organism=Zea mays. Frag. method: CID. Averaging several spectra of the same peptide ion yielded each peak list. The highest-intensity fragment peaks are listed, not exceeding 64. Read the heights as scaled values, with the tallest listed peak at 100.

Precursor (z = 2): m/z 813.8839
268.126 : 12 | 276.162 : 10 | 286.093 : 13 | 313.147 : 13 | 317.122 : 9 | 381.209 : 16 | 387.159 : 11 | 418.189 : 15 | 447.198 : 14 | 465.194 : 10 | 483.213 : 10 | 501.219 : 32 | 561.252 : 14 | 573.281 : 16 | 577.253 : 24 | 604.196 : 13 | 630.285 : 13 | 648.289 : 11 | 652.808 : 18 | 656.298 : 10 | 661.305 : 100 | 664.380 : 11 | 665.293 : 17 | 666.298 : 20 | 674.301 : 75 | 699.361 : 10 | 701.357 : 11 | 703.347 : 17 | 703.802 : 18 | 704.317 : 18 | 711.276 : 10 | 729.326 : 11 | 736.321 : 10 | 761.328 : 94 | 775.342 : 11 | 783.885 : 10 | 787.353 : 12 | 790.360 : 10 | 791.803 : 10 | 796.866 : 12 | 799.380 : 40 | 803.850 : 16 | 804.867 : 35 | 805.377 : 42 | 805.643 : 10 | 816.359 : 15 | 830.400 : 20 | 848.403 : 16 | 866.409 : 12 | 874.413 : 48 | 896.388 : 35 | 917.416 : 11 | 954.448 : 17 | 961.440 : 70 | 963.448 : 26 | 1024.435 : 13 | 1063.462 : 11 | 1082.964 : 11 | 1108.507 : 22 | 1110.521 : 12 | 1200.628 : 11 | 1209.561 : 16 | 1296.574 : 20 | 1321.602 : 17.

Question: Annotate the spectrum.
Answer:
  276.162 y2 +TR
  577.253 y5 +GDE
  674.301 y6 +P
  761.328 y7 +S
  874.413 y8 +L
  961.440 y9 +S
  1108.507 y10 +F
  1209.561 y11 +T
  1296.574 y12 +S
  418.189 b4
  666.298 b6 +TF
  866.409 b8 +SL
  656.298 y6-H2O
  704.317 y13-NH3 2+
  313.147 b3-H2O
  501.219 b5-H2O
  648.289 b6-H2O
  848.403 b8-H2O
  804.867 prec-H2O 2+
  805.377 prec-H2O 2+ M+1

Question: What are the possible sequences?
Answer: TTQSTFSLSPGDETR, 99%

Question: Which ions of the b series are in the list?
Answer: b4, b6 and b8.

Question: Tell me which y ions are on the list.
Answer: y2, y5, y6, y7, y8, y9, y10, y11 and y12.

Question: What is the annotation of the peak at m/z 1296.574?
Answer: m/z: 1296.574 | Ion: y12 | Description: the last 12 residues (STFSLSPGDETR), charge 1+